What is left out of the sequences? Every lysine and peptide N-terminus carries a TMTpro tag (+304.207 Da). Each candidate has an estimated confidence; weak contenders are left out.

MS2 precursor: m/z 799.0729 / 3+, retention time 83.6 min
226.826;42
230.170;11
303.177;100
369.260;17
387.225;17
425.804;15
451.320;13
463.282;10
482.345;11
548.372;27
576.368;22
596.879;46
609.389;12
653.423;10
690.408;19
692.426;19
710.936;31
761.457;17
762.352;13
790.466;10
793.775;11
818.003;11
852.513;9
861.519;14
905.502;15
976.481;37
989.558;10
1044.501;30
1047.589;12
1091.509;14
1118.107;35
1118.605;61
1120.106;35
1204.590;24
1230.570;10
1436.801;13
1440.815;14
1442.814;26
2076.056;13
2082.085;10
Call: SALNTNIFGEPGWQGTGWR, probability 90%
Mods: only the fixed ones
Calculated monoisotopic mass: 2394.2041 Da
Mass error: -3.0 ppm
Explained intensity: 15%
Backbone bonds with an ion: 6 of 18
Precursor neutral mass: 2394.197 Da
Fragment assignments:
226.826;42 <unassigned>
230.170;11 <unassigned>
303.177;100 <unassigned>
369.260;17 <unassigned>
387.225;17 <unassigned>
425.804;15 <unassigned>
451.320;13 <unassigned>
463.282;10 <b2>
482.345;11 <unassigned>
548.372;27 <a3>
576.368;22 <b3>
596.879;46 <unassigned>
609.389;12 <unassigned>
653.423;10 <unassigned>
690.408;19 <b4>
692.426;19 <unassigned>
710.936;31 <unassigned>
761.457;17 <unassigned>
762.352;13 <unassigned>
790.466;10 <unassigned>
793.775;11 <unassigned>
818.003;11 <unassigned>
852.513;9 <unassigned>
861.519;14 <unassigned>
905.502;15 <b6>
976.481;37 <unassigned>
989.558;10 <unassigned>
1044.501;30 <y9>
1047.589;12 <unassigned>
1091.509;14 <unassigned>
1118.107;35 <unassigned>
1118.605;61 <unassigned>
1120.106;35 <unassigned>
1204.590;24 <unassigned>
1230.570;10 <y11>
1436.801;13 <unassigned>
1440.815;14 <unassigned>
1442.814;26 <unassigned>
2076.056;13 <unassigned>
2082.085;10 <unassigned>
Probable second peptide in the scan: KLLNDLDTLSWADQR/3 at m/z 799.45, with y2 303.177, y6 762.352, y8 976.481, y9 1091.509, y10 1204.590

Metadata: enzyme=trypsin. Spectra were acquired on Orbitrap Fusion Lumos.